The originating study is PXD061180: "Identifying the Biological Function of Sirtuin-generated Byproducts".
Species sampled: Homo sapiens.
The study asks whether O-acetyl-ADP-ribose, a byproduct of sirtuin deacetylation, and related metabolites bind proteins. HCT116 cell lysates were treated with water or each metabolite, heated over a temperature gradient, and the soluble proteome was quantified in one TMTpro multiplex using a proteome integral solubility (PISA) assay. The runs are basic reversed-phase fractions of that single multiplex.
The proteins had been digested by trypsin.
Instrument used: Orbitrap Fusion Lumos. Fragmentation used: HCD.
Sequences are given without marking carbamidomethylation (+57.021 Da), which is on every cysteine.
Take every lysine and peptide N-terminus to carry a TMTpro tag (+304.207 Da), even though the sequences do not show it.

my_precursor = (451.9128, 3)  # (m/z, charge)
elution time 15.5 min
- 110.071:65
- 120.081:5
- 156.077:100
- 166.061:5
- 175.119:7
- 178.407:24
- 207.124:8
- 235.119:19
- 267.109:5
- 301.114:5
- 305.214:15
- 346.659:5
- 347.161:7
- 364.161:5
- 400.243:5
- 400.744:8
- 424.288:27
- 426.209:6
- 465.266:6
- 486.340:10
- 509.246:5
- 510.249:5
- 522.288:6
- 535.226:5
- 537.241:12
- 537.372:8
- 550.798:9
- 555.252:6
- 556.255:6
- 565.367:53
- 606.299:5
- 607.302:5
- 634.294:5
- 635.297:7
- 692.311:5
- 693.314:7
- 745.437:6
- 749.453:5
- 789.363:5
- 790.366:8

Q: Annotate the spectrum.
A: y1 = 156.077, y4 = 426.209, y5 = 555.252, y6 = 692.311, y6²⁺ = 346.659, y7 = 789.363, b2 = 565.367, b4²⁺ = 400.243, y5-H2O = 537.241, a1 = 424.288, a2 = 537.372, internal-PH-CO = 207.124, internal-PH = 235.119, internal-HE = 267.109, internal-ENG = 301.114, internal-PHE = 364.161, internal-PHENG = 535.226, internal-PHENGV = 634.294, imm(H) = 110.071, imm(F) = 120.081, tag ion = 305.214

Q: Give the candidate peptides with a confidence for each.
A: FIPHENGVH
Reliability: almost certain, 99%

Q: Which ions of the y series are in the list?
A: y1, y4, y5, y6 and y7.

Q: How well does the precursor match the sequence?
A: The error is +0.3 ppm, given a calculated m/z of 451.9127.

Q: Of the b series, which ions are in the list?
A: b2 and b4.